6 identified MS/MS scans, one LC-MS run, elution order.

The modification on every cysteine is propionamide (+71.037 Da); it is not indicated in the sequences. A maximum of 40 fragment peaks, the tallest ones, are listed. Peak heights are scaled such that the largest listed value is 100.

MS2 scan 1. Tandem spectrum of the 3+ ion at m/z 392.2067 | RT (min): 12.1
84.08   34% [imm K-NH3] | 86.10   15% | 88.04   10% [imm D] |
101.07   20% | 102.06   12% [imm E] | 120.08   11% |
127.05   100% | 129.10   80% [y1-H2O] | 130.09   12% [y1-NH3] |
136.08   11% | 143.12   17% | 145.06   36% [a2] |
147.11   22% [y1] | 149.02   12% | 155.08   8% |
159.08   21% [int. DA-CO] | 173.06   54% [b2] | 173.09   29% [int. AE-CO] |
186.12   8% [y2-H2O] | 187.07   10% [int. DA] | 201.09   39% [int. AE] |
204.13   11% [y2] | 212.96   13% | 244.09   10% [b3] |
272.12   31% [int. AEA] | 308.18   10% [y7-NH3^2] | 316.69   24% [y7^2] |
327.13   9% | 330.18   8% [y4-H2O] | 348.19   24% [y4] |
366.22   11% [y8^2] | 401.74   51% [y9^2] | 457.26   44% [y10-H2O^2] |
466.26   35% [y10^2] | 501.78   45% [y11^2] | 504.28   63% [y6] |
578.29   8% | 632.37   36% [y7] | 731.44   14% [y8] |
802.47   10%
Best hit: GDAEAVKGVGSGK (99%)
Monoisotopic mass: 1173.5990 Da | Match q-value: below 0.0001 | Protein: Legumain (LGMN, Q95M12) | Protein positions: 119-131

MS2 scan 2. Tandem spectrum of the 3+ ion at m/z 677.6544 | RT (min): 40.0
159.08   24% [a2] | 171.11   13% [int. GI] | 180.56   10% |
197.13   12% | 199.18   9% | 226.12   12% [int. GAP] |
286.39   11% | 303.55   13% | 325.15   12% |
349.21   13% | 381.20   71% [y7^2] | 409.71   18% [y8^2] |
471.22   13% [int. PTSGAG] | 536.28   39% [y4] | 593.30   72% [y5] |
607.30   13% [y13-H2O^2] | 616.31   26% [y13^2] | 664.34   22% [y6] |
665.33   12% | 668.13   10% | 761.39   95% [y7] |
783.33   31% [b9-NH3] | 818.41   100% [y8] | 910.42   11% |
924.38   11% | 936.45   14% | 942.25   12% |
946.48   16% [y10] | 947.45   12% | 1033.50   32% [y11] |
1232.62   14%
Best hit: DASNNGIGAPTSGAGPAGPYTR (90%)
Monoisotopic mass: 2029.9453 Da | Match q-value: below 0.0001 | Protein: Acidic mammalian chitinase (CHIA, Q95M17) | Protein positions: 275-296

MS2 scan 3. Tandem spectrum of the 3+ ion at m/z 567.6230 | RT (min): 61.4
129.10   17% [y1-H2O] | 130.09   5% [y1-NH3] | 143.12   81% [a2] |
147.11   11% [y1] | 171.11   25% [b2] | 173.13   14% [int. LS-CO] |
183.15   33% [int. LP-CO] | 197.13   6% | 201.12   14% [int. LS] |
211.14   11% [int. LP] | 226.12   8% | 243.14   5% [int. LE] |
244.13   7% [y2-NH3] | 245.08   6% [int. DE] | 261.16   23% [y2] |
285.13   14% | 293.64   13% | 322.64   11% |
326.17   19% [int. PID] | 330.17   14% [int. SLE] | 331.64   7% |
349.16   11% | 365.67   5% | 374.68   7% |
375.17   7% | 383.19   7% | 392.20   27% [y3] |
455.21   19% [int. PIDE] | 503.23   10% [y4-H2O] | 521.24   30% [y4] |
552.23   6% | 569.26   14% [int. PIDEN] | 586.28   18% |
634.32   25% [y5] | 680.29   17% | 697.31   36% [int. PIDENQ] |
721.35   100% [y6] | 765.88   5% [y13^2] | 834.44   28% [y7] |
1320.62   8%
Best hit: GLPIDENQLSLEMNK (99%)
Monoisotopic mass: 1699.8451 Da | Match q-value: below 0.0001 | Protein: Neprilysin (MME, E1BPL8) | Protein positions: 261-275

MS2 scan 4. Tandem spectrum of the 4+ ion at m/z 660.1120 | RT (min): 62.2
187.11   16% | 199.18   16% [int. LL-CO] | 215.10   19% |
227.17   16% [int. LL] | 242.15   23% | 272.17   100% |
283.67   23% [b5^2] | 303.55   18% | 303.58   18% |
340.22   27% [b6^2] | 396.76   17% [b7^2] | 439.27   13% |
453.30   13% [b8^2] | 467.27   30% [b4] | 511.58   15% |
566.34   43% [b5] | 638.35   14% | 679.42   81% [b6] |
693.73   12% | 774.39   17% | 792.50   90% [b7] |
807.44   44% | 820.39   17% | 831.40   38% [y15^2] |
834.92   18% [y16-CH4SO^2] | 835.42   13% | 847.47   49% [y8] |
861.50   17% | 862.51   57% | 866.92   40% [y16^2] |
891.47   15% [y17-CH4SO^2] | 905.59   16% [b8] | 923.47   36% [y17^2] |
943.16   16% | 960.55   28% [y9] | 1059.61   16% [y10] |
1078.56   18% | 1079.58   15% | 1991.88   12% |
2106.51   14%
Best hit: RPNVVLLLADDQDEVLGGM[+15.9949]TPLKK (90%)
Monoisotopic mass: 2636.4207 Da | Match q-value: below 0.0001 | Protein: N-acetylglucosamine-6-sulfatase (GNS, Q1LZH9) | Protein positions: 54-77

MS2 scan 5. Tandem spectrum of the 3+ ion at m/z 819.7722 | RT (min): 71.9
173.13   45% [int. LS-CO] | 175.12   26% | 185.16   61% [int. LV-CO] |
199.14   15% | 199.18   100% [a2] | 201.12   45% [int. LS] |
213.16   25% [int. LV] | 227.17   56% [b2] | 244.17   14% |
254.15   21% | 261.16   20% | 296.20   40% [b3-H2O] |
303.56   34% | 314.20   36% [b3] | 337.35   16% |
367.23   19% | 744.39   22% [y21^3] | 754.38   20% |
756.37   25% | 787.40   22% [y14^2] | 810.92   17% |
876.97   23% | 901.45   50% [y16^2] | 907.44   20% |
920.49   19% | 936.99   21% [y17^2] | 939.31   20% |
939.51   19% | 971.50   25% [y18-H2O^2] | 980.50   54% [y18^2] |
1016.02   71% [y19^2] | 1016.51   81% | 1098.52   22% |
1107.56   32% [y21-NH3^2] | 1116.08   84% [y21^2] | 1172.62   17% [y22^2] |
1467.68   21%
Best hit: LLSLASALDDNKDGKVDIDDLVK (90%)
Monoisotopic mass: 2456.3010 Da | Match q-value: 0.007 | Protein: Mitochondrial proton/calcium exchanger protein (LETM1, Q0VCA3) | Protein positions: 661-683

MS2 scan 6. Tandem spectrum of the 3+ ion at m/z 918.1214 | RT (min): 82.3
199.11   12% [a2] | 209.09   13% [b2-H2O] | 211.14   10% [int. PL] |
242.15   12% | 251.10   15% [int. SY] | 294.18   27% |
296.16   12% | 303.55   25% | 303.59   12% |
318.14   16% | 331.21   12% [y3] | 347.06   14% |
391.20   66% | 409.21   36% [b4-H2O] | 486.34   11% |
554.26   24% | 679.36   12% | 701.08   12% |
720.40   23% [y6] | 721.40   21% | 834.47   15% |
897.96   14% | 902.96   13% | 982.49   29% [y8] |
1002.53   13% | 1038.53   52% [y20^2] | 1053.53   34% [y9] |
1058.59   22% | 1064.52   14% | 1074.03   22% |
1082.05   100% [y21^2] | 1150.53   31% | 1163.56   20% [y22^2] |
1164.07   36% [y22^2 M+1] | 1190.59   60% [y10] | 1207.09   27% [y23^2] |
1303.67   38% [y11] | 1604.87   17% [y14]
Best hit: EPLSYSGGSAAQSTILHAFDEFLGVR (90%)
Monoisotopic mass: 2751.3504 Da | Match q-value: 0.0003 | Protein: Indoleamine 2,3-dioxygenase 2 (IDO2, E1BPE1) | Protein positions: 259-284

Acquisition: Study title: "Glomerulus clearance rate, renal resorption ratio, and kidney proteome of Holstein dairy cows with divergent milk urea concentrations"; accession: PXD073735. In terms of species, the sample is from Bos taurus. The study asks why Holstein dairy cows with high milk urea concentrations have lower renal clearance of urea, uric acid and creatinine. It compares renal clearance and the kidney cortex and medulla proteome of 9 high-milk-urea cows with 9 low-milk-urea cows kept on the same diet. Experimental condition: strain: German Holstein; material: kidney cortex and medulla; medium: total mixed ration, 15% crude protein. Proteins were digested with trypsin. Acquired on Q Exactive HF.